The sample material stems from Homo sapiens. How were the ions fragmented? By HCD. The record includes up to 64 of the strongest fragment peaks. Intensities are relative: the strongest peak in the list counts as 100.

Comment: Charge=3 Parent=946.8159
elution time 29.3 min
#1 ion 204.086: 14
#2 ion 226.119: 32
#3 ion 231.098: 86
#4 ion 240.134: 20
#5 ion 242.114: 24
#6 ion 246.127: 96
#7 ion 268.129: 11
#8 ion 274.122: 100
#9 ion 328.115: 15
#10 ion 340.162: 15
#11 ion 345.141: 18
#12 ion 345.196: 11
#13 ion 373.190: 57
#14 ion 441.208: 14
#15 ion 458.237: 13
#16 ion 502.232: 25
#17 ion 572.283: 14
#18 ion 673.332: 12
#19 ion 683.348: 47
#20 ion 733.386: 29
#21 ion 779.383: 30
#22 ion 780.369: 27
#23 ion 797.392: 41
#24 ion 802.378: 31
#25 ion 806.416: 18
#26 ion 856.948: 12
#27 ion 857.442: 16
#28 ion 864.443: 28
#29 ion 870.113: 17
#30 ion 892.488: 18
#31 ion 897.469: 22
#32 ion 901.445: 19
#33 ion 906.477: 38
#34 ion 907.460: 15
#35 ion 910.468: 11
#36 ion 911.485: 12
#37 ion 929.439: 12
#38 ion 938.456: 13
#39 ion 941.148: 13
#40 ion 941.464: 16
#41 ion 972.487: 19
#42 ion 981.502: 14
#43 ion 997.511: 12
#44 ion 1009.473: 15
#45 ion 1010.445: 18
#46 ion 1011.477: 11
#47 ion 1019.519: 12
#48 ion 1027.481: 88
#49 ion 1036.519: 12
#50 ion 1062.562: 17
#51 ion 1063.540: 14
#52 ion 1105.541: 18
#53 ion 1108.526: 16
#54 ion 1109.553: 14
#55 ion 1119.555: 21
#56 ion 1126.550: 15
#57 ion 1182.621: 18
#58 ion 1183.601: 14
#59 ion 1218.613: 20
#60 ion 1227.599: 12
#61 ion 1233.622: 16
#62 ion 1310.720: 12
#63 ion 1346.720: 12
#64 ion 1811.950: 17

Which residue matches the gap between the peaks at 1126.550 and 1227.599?
Gap: 101.049 | Match: threonine (T) | Residue mass: 101.048

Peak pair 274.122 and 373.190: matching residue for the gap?
It works out to 99.068, which fits valine (V) (residue mass 99.068).

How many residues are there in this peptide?
26 amino acid residues.

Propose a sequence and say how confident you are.
C[Carbamidomethyl]LVEKGDVAFVKHQTVPQNTGGKNPD (0.99)

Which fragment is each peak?
274.122	b2
246.127	a2
1027.481	y10
231.098	y2
373.190	b3
906.477	b16++
226.119	int. PQ
802.378	b7
733.386	b13-H2O++
502.232	b4
897.469	b16-H2O++
1119.555	b10
1218.613	b11
901.445	b8
972.487	b9
1010.445	y10-NH3
345.141	y3
806.416	b14++
1811.950	b16
1233.622	y23++
1009.473	y10-H2O
340.162	int. PQN
1126.550	y11
328.115	y3-NH3
1183.601	b22++
441.208	int. PQNT
1346.720	b12
1227.599	y12
856.948	b15++
345.196	a3

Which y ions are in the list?
y2, y3, y10, y11, y12 and y23.